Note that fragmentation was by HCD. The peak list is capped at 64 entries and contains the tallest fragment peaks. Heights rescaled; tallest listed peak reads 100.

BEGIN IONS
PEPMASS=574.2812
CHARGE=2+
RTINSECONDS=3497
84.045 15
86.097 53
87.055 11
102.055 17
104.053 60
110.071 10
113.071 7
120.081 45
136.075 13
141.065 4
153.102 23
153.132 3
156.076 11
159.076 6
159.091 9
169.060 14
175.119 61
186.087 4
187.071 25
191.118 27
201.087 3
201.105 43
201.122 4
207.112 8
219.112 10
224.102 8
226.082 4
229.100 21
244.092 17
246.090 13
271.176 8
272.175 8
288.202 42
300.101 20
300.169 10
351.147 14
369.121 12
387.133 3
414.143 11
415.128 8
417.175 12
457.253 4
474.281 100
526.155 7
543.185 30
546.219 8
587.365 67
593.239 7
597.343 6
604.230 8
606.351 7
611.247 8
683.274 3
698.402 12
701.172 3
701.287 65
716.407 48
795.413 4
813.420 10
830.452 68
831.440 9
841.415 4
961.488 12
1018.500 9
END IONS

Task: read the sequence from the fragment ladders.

Precursor m/z = 574.2812, charge = 2+, neutral mass = 1146.548 Da.

Reading the y ions from the C-terminus, with water plus a proton (19.018) as the start:
y1 175.119: +156.101 = R
y2 288.202: +113.083 = L/I
y3 474.281: +186.079 = W
y4 587.365: +113.084 = L/I
y5 716.407: +129.042 = E
y6 830.452: +114.045 = N
y7 961.488: +131.036 = M
Delta (MH+ - last y): 186.07 = a gap that may be W, or A + D, or E + G (this step gives no order)

Sequence with mass gaps: [gap 186.07]MNELWLR. L stands for leucine or isoleucine, which have the same mass.

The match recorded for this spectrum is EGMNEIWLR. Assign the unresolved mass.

Gap 186.07 -> EG (186.064)
Its calculated mass is 1146.549 Da, and the precursor gives 1146.548.

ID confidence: secure
What each peak is: immonium E-H2O (84.05), immonium L/I (86.10), immonium N (87.06), a1 (102.06), immonium M (104.05), a2 (159.08), immonium W (159.09), b2-H2O (169.06), y1 (175.12), b2 (187.07), int NE-H2O (226.08), int NE (244.09), int MN (246.09), y2-NH3 (271.18), int IW-CO (272.18), y2 (288.20), b3-H2O (300.10), int IW (300.17), b4-H2O (414.14), b4-NH3 (415.13), y3-NH3 (457.25), y3 (474.28), b5-H2O (543.19), y4 (587.37), y5-H2O (698.40), y5 (716.41), y6-NH3 (813.42), y6 (830.45), y7 (961.49)